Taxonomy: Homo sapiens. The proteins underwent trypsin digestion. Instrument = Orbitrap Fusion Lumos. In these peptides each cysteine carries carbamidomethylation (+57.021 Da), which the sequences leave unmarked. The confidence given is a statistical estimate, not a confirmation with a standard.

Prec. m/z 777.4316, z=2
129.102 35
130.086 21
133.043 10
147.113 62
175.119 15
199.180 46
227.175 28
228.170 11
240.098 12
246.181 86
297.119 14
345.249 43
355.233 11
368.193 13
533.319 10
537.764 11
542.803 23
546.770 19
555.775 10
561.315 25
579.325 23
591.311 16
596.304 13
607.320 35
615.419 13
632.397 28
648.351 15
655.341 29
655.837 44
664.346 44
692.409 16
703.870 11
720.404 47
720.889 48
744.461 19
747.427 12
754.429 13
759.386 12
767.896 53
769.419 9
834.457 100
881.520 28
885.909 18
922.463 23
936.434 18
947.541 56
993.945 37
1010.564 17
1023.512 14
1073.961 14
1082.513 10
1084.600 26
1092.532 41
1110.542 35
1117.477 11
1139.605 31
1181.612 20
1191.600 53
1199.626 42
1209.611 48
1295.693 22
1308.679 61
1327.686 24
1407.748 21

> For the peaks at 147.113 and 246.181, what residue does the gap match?
Observed 99.068, residue mass 99.068, matched to valine (V).

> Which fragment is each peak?
147.113 -> y1 +K, 246.181 -> y2 +V, 345.249 -> y3 +V, 632.397 -> y6 +TSV, 747.427 -> y7 +D, 834.457 -> y8 +S, 947.541 -> y9 +I, 1084.600 -> y10 +H, 542.803 -> y10^2, 1199.626 -> y11 +S(fo), 1327.686 -> y12 +Q, 664.346 -> y12^2, 720.889 -> y13^2 +L, 227.175 -> b2 +IL, 355.233 -> b3 +Q, 607.320 -> b5 +S(fo)H, 720.404 -> b6 +I, 922.463 -> b8 +SD, 1023.512 -> b9 +T, 1110.542 -> b10 +S, 555.775 -> b10^2, 1209.611 -> b11 +V, 1308.679 -> b12 +V, 1407.748 -> b13 +V, 129.102 -> y1-H2O, 130.086 -> y1-NH3, 228.170 -> y2-H2O, 1181.612 -> y11-H2O, 591.311 -> y11-H2O^2, 655.341 -> y12-H2O^2, 655.837 -> y12-NH3^2, 1092.532 -> b10-H2O, 546.770 -> b10-H2O^2, 1191.600 -> b11-H2O, 596.304 -> b11-H2O^2, 199.180 -> a2, 579.325 -> a5, 692.409 -> a6

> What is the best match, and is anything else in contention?
#1 ILQS(fo)HISDTSVVVK [90%]

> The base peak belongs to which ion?
m/z 834.457 is assigned as y8, that is, the last 8 residues (SDTSVVVK), charge 1+.

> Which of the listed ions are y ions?
y1, y2, y3, y6, y7, y8, y9, y10, y11, y12 and y13.

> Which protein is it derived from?
Keratin, type II cuticular Hb3 (KRT83, P78385), residues 254 to 267; the same sequence is also encoded elsewhere (other genes: 1).